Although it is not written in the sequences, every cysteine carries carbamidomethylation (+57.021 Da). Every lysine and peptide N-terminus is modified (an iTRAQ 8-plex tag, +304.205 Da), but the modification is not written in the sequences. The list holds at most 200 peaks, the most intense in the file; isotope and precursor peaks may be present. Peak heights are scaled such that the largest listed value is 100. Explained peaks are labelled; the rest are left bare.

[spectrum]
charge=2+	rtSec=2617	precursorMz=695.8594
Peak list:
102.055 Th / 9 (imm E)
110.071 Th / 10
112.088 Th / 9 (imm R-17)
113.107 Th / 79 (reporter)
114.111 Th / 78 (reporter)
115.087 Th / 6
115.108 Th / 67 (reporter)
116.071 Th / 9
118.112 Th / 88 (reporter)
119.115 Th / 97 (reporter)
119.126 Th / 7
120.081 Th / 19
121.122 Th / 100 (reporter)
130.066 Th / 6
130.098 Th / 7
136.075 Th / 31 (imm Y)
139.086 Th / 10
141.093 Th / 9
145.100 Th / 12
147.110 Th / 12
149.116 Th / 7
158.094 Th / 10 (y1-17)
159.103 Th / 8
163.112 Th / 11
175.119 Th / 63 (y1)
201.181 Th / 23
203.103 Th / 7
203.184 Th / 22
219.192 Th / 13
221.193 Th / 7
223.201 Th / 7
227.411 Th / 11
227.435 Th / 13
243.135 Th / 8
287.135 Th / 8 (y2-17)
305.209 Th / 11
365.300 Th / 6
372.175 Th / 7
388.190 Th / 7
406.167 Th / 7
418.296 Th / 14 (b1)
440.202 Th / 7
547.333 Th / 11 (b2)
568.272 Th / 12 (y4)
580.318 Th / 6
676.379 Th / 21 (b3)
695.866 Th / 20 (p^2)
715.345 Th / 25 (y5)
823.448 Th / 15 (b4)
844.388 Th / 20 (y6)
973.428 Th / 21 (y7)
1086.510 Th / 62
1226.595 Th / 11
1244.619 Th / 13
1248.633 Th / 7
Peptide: LEEFYTER [99%]
PTMs: only the fixed ones; Molecular formula: C56[13C]7H95N14[15N]O20; Monoisotopic mass: 1389.7083 Da; Backbone bonds with an ion: 5 of 7; Neutral mass: 1389.704 Da; Stretches of unproven order: Y5-E7

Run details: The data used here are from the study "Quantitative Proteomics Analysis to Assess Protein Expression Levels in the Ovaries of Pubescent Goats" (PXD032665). Sampled organism(s): Capra hircus. Conditions of this sample: strain: Anhui white goat; material: ovary; itraq mix: prepubertal and pubertal ovaries. The protease used was trypsin. Mass spectrometer: Q Exactive HF.